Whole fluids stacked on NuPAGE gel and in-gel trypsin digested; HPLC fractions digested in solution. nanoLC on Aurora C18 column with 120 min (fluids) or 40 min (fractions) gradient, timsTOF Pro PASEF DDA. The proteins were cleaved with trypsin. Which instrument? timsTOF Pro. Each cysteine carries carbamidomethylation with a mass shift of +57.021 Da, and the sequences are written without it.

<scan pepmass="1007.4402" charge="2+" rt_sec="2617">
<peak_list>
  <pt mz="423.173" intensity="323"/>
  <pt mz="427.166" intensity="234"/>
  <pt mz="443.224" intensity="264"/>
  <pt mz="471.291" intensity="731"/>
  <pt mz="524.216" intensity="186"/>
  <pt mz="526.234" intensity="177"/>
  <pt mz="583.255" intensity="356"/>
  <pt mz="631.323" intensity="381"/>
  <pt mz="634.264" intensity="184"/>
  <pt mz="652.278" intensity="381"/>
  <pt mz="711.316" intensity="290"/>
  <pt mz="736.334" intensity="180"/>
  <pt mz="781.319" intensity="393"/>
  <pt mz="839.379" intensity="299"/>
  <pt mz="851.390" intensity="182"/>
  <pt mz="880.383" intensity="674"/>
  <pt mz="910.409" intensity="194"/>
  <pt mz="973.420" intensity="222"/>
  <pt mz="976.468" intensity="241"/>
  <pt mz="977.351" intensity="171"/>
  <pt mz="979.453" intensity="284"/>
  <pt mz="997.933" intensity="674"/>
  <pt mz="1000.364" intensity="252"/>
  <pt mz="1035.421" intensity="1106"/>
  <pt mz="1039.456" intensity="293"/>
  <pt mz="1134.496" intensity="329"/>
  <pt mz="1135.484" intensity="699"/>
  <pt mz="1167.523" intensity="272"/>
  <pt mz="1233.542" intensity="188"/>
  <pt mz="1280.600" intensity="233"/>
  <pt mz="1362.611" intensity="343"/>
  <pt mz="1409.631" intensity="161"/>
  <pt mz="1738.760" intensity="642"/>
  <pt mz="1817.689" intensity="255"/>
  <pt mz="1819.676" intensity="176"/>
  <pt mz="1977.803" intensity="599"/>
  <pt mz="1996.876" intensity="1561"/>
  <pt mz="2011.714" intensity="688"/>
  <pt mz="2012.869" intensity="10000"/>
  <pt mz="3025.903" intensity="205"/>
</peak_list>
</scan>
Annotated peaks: 471.29 [y4]; 631.32 [y5]; 1035.42 [y8]; 1134.50 [y9]; 1233.54 [y10]; 1362.61 [y11]; 1738.76 [y14]; 423.17 [b3]; 524.22 [b4]; 652.28 [b5]; 781.32 [b6]; 880.38 [b7]; 979.45 [b8]; 634.26 [b5-H2O]
Candidates, best first: {"FQM(+15.99)TQEVVCDECPNIK": 0.99}
Calculated mass: 2012.8642 Da
Precursor error: +0.8 ppm
Backbone bonds with an ion: 9 of 15
Neutral mass: 2012.866 Da
Order not fixed by the main ion series: F1-Q2, C9-E11, P13-K16